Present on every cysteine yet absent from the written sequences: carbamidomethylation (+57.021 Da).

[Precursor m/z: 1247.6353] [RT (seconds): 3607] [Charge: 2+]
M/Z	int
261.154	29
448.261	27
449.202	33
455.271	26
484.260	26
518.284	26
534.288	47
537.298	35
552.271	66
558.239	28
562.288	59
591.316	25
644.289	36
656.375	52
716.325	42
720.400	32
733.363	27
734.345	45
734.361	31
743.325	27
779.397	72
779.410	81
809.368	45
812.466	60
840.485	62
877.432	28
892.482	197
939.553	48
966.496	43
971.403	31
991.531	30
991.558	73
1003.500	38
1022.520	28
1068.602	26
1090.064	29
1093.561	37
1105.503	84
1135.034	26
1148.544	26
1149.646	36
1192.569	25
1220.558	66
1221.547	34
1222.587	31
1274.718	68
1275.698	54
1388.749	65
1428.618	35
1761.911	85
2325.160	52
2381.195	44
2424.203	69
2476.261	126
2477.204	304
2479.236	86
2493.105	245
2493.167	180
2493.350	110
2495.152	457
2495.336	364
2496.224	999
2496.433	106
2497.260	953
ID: LGYDIGNPFENPSVVIQNYINK
Estimated probability: 0.90
Chemical formula: C114H172N28O35
Calculated mass: 2493.2540 Da
Error: +0.8 ppm
Bond coverage: 11 of 21
From protein: Outer membrane protein assembly factor BamD (bamD, A0A3M7TGE9)
Organism: Chryseobacterium nematophagum
Residues whose order the peaks leave open: G2-D4, G6-N7, P8-E10, P12-V14, Q17-N18, Y19-I20, N21-K22
Assigned peaks: y2 at 261.154 | b4 at 449.202 | a5 at 534.288 | y4 at 537.298 | b5 at 562.288 | b7-NH3 at 716.325 | b7 at 733.363 | y6 at 779.410 | y7 at 892.482 | y8 at 991.558 | a11 at 1192.569 | b11 at 1220.558 | y11 at 1274.718 | y12 at 1388.749 | y15 at 1761.911 | y21 at 2381.195

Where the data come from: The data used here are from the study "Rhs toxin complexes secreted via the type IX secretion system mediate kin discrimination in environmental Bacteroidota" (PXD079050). Derived from Chryseobacterium nematophagum. Experimental condition: material: culture supernatant (secreted proteins); time: overnight culture; extract: TCA precipitation. The sample was digested using trypsin. For these measurements the instrument was timsTOF HT.